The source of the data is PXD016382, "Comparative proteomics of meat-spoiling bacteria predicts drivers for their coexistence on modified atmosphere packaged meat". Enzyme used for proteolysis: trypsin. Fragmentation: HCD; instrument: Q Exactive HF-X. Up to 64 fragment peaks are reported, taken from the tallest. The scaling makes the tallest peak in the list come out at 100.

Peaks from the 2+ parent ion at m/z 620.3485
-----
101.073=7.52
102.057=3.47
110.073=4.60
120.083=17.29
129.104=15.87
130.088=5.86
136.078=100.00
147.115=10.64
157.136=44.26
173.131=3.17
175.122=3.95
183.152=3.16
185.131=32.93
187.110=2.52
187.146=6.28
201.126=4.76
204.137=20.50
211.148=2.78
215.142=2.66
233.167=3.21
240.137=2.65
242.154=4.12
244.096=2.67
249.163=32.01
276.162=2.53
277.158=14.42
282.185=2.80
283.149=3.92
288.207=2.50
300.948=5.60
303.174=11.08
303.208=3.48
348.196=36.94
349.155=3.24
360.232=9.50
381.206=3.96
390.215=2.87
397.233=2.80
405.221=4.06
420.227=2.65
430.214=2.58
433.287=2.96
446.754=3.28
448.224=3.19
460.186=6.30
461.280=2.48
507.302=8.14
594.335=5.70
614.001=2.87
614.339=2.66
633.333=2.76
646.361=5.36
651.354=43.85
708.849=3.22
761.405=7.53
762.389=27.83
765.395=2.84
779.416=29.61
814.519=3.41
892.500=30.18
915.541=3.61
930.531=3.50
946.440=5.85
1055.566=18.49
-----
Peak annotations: 147.115 (y1), 204.137 (y2), 303.208 (y3), 360.232 (y4), 507.302 (y5), 594.335 (y6), 651.354 (y7), 779.416 (y8), 390.215 (y8^2+), 892.500 (y9), 446.754 (y9^2+), 1055.566 (y10), 185.131 (b2), 348.196 (b3), 461.280 (b4), 646.361 (b6), 129.104 (y1-18), 130.088 (y1-17), 187.110 (y2-17), 761.405 (y8-18), 762.389 (y8-17), 381.206 (y8-18^2+), 157.136 (a2), 433.287 (a4), 242.154 (int. LQ), 249.163 (int. LY-28), 277.158 (int. LY), 349.155 (int. GSFG), 405.221 (int. YLQ), 101.073 (immonium Q), 120.083 (immonium F), 136.078 (immonium Y)
Peptide: ALYLQGSFGVGK, 99%
Modified residues: none
Molecular formula: C58H90N14O16
Calculated monoisotopic mass: 1238.6659 Da
Protein: Primosomal protein DnaI (dnaI, A0AAW9JTC8)
Location: 159-170
Taxon: Carnobacterium maltaromaticum
Neutral mass: 1238.682 Da